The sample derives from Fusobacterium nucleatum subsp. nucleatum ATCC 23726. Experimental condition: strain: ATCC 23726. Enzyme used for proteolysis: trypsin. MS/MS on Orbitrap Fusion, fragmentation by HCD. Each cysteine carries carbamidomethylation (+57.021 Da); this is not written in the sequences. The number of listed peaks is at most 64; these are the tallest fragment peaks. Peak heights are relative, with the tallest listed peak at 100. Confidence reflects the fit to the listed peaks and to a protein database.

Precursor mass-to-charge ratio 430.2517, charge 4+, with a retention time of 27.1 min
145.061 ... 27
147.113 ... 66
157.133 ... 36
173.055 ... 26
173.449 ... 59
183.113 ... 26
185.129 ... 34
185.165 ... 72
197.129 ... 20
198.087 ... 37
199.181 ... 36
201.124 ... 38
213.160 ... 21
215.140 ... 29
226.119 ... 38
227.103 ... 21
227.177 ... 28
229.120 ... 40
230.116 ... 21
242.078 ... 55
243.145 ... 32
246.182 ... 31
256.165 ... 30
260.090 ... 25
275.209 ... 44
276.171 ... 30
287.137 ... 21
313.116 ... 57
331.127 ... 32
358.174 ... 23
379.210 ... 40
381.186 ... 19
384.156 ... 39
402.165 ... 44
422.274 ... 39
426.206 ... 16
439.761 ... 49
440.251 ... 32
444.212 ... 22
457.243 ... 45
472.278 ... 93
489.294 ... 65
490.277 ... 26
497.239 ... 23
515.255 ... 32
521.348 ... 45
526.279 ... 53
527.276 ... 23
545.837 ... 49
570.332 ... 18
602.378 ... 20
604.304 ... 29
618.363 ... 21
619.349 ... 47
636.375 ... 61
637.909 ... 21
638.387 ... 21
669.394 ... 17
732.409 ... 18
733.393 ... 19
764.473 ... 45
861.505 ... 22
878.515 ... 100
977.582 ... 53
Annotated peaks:
- y1, 147.113
- y2, 275.209
- y3, 422.274
- y4, 521.348
- y5, 636.375
- y6, 764.473
- y7, 878.515
- y7 2+, 439.761
- y8, 977.582
- y8 2+, 489.294
- y9 2+, 545.837
- y10 2+, 602.378
- b2, 229.120
- b5, 444.212
- b6, 515.255
- y5-H2O, 618.363
- y5-NH3, 619.349
- b5-H2O, 426.206
- b6-H2O, 497.239
- a2, 201.124
- int. SAA, 230.116
- int. DGS-H2O, 242.078
- int. AAL, 256.165
- int. DGS, 260.090
- int. GSAA, 287.137
- int. DGSA, 331.127
- int. NKD, 358.174
- int. VNKD, 457.243
Possible identities:
1) LDGSAALLVNKDVFKK [0.99]
PTMs: none
Monoisotopic mass: 1716.9774 Da
Precursor mass error: +0.2 ppm
Matched intensity: 49%
Cleavages seen: 12 of 15
Species: Fusobacterium nucleatum
Measured neutral mass: 1716.978 Da
Stretches of unproven order: L1-D2, G3-A5